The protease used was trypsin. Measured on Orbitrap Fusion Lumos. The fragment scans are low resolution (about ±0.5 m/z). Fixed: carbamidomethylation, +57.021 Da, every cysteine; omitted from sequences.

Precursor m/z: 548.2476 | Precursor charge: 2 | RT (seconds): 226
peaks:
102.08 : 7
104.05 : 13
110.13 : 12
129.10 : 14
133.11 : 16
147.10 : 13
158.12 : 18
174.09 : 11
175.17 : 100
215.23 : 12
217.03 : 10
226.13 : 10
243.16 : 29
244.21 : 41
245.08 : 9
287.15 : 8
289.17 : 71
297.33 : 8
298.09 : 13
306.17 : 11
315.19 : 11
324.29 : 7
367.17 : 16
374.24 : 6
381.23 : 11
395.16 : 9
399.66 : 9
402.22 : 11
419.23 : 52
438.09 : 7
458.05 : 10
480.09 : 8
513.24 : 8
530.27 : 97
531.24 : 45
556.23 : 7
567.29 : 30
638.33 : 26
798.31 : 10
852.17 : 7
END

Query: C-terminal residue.
Lysine, symbol K.

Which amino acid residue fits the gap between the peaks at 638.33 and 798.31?
The residue mass of cysteine (C) with carbamidomethylation is 160.03, which matches the gap of 159.98.

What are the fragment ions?
147.10: y1 +K | 244.21: y2 +P | 381.23: y3 +H | 480.09: y4 +V | 567.29: y5 +S | 638.33: y6 +A | 798.31: y7 +C | 399.66: y7 2+ | 298.09: b3 +(pyro)-QGE | 458.05: b4 +C | 852.17: b8 | 129.10: y1-H2O | 226.13: y2-H2O | 110.13: imm H

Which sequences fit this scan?
(pyro)-QGECASVHPK (confident, 99%)

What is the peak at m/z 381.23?
The peak at m/z 381.23 comes from y3, that is, the last 3 residues (HPK), charge 1+.

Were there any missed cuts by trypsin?
Count: 0.

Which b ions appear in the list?
b3, b4 and b8.